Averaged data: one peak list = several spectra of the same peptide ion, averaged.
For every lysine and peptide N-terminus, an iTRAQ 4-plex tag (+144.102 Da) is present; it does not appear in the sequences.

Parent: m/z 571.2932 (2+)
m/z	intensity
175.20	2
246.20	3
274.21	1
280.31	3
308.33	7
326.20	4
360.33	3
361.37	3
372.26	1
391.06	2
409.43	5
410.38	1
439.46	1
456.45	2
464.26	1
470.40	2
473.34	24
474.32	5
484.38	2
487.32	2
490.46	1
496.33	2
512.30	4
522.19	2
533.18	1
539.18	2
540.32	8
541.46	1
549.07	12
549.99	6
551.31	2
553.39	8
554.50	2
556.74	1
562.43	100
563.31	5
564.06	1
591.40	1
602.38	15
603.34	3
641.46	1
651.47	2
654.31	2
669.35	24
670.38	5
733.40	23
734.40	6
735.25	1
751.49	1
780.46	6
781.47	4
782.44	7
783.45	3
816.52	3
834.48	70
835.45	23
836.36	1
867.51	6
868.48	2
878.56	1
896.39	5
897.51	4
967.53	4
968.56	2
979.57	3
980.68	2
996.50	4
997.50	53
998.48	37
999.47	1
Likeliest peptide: YTMEINAR
How sure: firm
Chemical formula: C46[13C]3H80N13[15N]O15S
Calculated mass: 1140.5719 Da
Share of listed intensity explained: 63%
Stretches of unproven order: none
Marked peaks: 175.20 -> y1; 246.20 -> y2; 360.33 -> y3; 473.34 -> y4; 602.38 -> y5; 733.40 -> y6; 834.48 -> y7; 308.33 -> b1; 540.32 -> b3; 669.35 -> b4; 782.44 -> b5; 896.39 -> b6; 967.53 -> b7; 816.52 -> y7-H2O; 280.31 -> a1; 512.30 -> a3; 562.43 -> p-H2O²⁺; 474.32 -> y4 iso1; 541.46 -> b3 iso1; 603.34 -> y5 iso1; 670.38 -> b4 iso1; 734.40 -> y6 iso1; 783.45 -> b5 iso1; 835.45 -> y7 iso1; 968.56 -> b7 iso1

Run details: Sampled organism(s): Arabidopsis thaliana. Fragmentation mode: CID. Low-resolution MS/MS; allow 0.5 m/z on fragment masses.